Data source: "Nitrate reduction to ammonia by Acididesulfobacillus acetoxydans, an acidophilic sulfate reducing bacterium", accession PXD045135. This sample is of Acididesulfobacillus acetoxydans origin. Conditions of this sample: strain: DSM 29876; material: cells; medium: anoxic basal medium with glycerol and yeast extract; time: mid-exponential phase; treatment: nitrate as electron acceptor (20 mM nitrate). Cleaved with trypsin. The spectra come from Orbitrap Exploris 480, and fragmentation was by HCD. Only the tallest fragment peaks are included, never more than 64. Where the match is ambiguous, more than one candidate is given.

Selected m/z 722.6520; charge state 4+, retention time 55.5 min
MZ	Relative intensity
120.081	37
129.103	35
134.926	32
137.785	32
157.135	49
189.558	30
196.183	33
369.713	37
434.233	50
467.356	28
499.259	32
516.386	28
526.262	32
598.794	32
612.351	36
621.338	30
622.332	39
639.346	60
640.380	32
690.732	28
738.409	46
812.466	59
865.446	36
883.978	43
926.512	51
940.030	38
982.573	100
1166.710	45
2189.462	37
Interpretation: QTPAQIVEAALQEDVQAIGISILSGAHK
Certainty: 90%
Competing matches: none
PTMs: none
Bonds covered: 9 of 27
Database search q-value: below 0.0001
Order taken from the database: Q1-Q5, E8-A10, L11-Q16, A17-I18, G19-I20, S21-I22, S24-K28
Marked peaks: 129.103 = y1-H2O, 499.259 = y5, 526.262 = b5, 612.351 = y6, 621.338 = b6-H2O, 639.346 = b6, 738.409 = b7, 812.466 = y8, 940.030 = y18²⁺, 982.573 = y10, 1166.710 = y12